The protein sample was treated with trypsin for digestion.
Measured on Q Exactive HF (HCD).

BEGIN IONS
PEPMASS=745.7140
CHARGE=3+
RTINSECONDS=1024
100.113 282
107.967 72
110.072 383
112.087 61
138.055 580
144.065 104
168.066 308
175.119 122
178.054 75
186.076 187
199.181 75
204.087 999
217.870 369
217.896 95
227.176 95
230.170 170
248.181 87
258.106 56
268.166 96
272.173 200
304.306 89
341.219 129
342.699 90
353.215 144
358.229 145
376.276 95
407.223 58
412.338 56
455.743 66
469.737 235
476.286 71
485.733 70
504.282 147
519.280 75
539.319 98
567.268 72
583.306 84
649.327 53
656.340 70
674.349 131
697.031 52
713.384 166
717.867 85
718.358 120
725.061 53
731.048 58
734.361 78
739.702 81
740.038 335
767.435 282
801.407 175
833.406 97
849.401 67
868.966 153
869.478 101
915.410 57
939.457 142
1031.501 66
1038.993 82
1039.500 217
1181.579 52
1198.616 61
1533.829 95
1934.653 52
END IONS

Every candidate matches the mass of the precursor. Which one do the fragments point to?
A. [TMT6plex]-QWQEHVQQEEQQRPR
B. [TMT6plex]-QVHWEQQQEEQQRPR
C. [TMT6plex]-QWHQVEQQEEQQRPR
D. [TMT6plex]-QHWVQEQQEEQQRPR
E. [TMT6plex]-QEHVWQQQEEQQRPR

Candidate A: [TMT6plex]-QWQEHVQQEEQQRPR. Compare the matched b and y ions: 12 for A, 8 for B, 8 for C, 8 for D and 8 for E.

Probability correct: 99%
Annotated peaks:
  175.119 y1+
  272.173 y2+
  342.699 y5++
  407.223 y6++
  649.327 y10++
  717.867 y11++
  939.457 y14++
  358.229 b1+
  801.407 b4+
  469.737 b5++
  519.280 b6++
  583.306 b7++
  1181.579 y9-NH3+
  739.702 precursor-H2O+++
  740.038 precursor-NH3+++
  110.072 imm H
  112.087 imm R-NH3
  230.170 tag ion